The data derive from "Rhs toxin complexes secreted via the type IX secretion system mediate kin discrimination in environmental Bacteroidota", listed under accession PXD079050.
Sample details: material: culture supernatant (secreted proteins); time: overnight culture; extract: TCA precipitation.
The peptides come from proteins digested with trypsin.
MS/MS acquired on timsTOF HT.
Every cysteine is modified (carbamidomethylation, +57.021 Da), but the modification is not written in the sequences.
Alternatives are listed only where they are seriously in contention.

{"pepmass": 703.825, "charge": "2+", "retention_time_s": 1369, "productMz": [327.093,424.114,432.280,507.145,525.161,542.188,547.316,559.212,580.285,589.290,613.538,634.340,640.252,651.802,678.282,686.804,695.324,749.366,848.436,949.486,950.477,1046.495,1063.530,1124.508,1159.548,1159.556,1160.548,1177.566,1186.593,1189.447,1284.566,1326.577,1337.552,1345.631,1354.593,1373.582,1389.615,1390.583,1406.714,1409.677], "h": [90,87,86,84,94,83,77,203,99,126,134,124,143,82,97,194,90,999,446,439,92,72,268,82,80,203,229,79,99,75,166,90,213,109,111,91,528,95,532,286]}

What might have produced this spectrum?
DNNNTVDSDTIAK
Reliability: confident

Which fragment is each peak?
y7 749.366, y8 848.436, y9 949.486, y10 1063.530, y11-NH3 1160.548, b5 559.212, y11-H2O 1159.556, y11 2+ 589.290, y6 634.340, y11-H2O 2+ 580.285, b3-NH3 327.093, y4 432.280, b5-NH3 542.188, y11 1177.566, y5 547.316, y10-NH3 1046.495

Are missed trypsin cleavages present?
No site was missed.

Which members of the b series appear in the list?
b5.